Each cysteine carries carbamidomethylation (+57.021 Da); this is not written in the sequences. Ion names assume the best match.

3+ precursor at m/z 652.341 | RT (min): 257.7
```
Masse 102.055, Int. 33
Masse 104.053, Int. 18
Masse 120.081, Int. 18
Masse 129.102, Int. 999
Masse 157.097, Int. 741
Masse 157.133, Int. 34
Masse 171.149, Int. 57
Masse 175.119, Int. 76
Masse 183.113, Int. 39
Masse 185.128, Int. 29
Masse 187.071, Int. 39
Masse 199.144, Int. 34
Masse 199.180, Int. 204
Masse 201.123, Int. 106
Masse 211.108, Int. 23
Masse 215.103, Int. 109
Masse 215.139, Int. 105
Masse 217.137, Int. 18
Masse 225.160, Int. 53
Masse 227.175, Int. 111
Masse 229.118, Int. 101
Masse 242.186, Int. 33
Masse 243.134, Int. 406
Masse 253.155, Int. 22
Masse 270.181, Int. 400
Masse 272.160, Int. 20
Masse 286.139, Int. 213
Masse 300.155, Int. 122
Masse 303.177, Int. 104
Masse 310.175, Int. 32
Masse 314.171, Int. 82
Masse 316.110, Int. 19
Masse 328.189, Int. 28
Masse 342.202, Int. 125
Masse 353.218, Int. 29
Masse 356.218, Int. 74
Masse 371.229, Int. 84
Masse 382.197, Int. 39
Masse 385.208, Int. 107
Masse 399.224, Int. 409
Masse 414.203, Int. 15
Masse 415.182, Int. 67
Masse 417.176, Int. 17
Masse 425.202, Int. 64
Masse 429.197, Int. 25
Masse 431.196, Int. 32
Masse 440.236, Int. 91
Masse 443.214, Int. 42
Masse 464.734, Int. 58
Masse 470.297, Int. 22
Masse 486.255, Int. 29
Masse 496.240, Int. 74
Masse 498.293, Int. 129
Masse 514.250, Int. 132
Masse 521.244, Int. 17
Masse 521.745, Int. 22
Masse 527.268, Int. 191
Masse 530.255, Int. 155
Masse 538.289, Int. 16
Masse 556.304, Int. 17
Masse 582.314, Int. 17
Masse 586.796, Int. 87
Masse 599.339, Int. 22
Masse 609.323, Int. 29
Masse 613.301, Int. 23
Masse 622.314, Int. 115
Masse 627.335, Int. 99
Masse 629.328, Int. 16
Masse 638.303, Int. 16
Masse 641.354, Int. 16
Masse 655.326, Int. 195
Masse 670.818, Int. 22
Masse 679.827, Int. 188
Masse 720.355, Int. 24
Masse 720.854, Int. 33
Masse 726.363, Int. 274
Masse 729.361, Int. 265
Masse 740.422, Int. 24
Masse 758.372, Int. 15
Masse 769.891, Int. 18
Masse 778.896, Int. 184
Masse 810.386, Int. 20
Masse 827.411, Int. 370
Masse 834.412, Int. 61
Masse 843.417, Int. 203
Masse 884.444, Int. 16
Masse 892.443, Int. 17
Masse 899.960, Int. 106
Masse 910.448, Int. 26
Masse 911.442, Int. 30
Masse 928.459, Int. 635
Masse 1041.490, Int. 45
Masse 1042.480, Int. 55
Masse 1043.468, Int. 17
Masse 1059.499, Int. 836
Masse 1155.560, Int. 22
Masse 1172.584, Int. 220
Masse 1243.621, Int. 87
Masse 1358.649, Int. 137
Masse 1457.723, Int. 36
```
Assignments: 175.119 y1 +R | 303.177 y2 +Q | 440.236 y3 +H | 527.268 y4 +S | 655.326 y5 +Q | 726.363 y6 +A | 827.411 y7 +T | 928.459 y8 +T | 464.734 y8(2+) | 1059.499 y9 +M | 530.255 y9(2+) | 1172.584 y10 +I | 586.796 y10(2+) | 1243.621 y11 +A | 622.314 y11(2+) | 1358.649 y12 +D | 679.827 y12(2+) | 1457.723 y13 +V | 729.361 y13(2+) | 778.896 y14(2+) +V | 843.417 y15(2+) +E | 899.960 y16(2+) +I | 157.097 b1 +(+43.01)-I | 270.181 b2 +I | 399.224 b3 +E | 498.293 b4 +V | 638.303 y5-NH3 | 810.386 y7-NH3 | 910.448 y8-H2O | 1041.490 y9-H2O | 1042.480 y9-NH3 | 521.244 y9-H2O(2+) | 521.745 y9-NH3(2+) | 1155.560 y10-NH3 | 670.818 y12-H2O(2+) | 720.355 y13-H2O(2+) | 720.854 y13-NH3(2+) | 769.891 y14-H2O(2+) | 834.412 y15-H2O(2+) | 129.102 a1 | 242.186 a2 | 371.229 a3 | 470.297 a4 | 157.133 int(AI-CO) | 171.149 int(VV-CO) | 185.128 int(AI) | 187.071 int(DA) | 199.144 int(VV) | 201.123 int(EV-CO) | 211.108 int(EV-H2O) | 215.103 int(VD) | 215.139 int(IE-CO) | 229.118 int(EV) | 243.134 int(IE) | 286.139 int(VDA) | 300.155 int(DAI) | 310.175 int(EVV-H2O) | 314.171 int(VVD) | 328.189 int(EVV) | 342.202 int(IEV) | 385.208 int(VVDA) | 431.196 int(DAIM) | 443.214 int(EVVD) | 102.055 immonium E | 104.053 immonium M
Candidates:
  (+43.01)-IIEVVDAIMTTAQSHQR - almost certain
Mods: carbamylation on the N-terminus; Molecular formula: C82H139N25O28S; Explained intensity: 87%; Neutral mass: 1954.001 Da; Order not fixed by the main ion series: none

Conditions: Organism of origin: Homo sapiens. Recorded for this sample: material: cell line; strain: SNU119. Protein digestion was performed with trypsin. Fragmentation method: HCD.